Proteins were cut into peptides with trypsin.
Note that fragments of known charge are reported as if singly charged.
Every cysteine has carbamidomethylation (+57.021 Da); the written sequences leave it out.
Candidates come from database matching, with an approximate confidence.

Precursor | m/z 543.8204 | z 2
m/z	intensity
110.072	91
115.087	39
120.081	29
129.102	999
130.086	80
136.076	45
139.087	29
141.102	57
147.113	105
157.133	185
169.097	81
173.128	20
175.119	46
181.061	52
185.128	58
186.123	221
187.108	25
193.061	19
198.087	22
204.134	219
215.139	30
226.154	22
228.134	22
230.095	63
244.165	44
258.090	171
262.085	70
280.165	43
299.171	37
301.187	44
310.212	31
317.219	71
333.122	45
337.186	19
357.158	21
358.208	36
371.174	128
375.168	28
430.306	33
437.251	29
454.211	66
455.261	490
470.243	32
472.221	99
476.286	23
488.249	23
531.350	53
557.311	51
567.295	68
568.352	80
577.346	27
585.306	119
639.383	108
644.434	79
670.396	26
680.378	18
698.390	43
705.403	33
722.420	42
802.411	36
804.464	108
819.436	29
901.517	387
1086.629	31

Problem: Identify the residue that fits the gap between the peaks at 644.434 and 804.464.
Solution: The gap is 160.030, which matches cysteine (C) with carbamidomethylation, residue mass 160.031.

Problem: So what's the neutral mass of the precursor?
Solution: The calculation (m/z − 1.00728) × 2 returns 1085.626 Da.

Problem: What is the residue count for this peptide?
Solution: The peptide has 10 residues.

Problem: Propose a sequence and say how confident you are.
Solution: GKPCLTLIGK [high, 99%]

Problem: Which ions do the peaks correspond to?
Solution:
ion	m/z
y1-18	129.102
y1-17	130.086
y1	147.113
b2-17	169.097
b2	186.123
y2-17	187.108
y2	204.134
y3	317.219
internal CLT-18	357.158
internal PCL	371.174
internal CLT	375.168
y4	430.306
internal PCLT	472.221
y5	531.350
internal PCLTL	585.306
y6	644.434
internal PCLTLI	698.390
y7	804.464
y8	901.517
precursor	1086.629

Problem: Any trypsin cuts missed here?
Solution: None were missed.

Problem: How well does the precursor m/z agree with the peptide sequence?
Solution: The expected m/z is 543.8206, making the error -0.4 ppm.

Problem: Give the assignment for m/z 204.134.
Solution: It is y2 at m/z 204.134: the last 2 residues (GK), charge 1+.